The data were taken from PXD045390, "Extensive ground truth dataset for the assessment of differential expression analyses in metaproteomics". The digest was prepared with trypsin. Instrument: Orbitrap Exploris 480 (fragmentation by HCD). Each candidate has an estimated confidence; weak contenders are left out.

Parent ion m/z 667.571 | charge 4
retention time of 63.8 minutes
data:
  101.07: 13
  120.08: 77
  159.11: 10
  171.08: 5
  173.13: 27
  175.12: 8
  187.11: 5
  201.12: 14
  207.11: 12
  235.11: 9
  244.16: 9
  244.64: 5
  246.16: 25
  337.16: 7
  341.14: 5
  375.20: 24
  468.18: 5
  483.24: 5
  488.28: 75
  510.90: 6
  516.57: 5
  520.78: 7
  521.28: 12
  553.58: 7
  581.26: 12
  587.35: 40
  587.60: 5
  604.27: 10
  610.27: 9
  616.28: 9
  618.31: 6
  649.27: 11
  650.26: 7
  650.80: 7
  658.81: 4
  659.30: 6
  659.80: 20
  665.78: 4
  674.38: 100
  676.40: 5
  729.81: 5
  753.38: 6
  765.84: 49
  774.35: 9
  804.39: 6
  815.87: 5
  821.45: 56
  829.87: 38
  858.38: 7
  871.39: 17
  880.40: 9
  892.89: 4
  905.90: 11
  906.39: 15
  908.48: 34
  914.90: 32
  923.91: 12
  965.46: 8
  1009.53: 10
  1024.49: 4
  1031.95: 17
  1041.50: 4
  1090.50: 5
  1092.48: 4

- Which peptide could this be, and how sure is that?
    SIVC[+57.0215]HRPDHESPDQTSFSVIEAR | near certain

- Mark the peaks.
  Imm-Q = 101.07; Imm-F = 120.08; internal SV-CO = 159.11; a2+ = 173.13; y1+ = 175.12; internal SV = 187.11; b2+ = 201.12; internal SF-CO = 207.11; internal SF = 235.11; y4++ = 244.64; y2+ = 246.16; internal PDQ = 341.14; y3+ = 375.20; b8++ = 483.24; y4+ = 488.28; b13+++ = 510.90; b14+++ = 553.58; y5+ = 587.35; b10++ = 616.28; b11-H2O++ = 650.80; b11++ = 659.80; y6+ = 674.38; b6+ = 753.38; b13++ = 765.84; y7+ = 821.45; b14++ = 829.87; b15-H2O++ = 871.39; b15++ = 880.40; y8+ = 908.48; b16-H2O++ = 914.90; b16++ = 923.91; b8+ = 965.46; y9+ = 1009.53; b18-H2O++ = 1031.95; b19++ = 1090.50